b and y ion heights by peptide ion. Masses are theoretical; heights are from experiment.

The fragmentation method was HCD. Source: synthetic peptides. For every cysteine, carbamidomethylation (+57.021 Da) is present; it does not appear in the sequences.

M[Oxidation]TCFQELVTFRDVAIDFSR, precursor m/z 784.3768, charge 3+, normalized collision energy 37
409.219 (10000) (y3),
972.005 (5898) (y16²⁺),
898.471 (5098) (y15²⁺),
1052.020 (4600) (y17²⁺),
834.441 (4299) (y14²⁺),
769.920 (3999) (y13²⁺),
175.119 (3701) (y1),
807.436 (2900) (y7),
713.378 (2700) (y12²⁺),
249.090 (2600) (b2),
663.844 (2500) (y11²⁺),
922.463 (1899) (y8),
409.121 (1600) (b3),
1102.544 (1300) (y18²⁺),
708.367 (1000) (y6),
613.320 (900) (y10²⁺),
524.246 (800) (y4),
637.330 (800) (y5),
262.151 (700) (y2)

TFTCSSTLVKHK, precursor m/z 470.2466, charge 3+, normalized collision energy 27
580.808 (10000) (y10²⁺),
530.284 (1801) (y9²⁺),
249.123 (1700) (b2),
899.531 (1500) (y8),
654.342 (1100) (y11²⁺),
284.172 (800) (y2),
511.335 (600) (y4),
147.113 (500) (y1),
412.267 (500) (y3),
812.499 (500) (y7),
450.269 (400) (y8²⁺),
624.419 (400) (y5),
563.284 (300) (b10²⁺),
725.467 (300) (y6),
350.171 (200) (b3),
1059.562 (200) (y9)

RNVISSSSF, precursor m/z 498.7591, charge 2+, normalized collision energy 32
166.086 (10000) (y1),
831.432 (5498) (b8),
253.118 (4500) (y2),
483.304 (4299) (b4),
744.400 (4299) (b7),
657.368 (3201) (b6),
370.220 (2400) (b3),
570.336 (2100) (b5),
285.672 (900) (b5²⁺),
242.156 (500) (b4²⁺),
340.150 (400) (y3),
271.151 (200) (b2)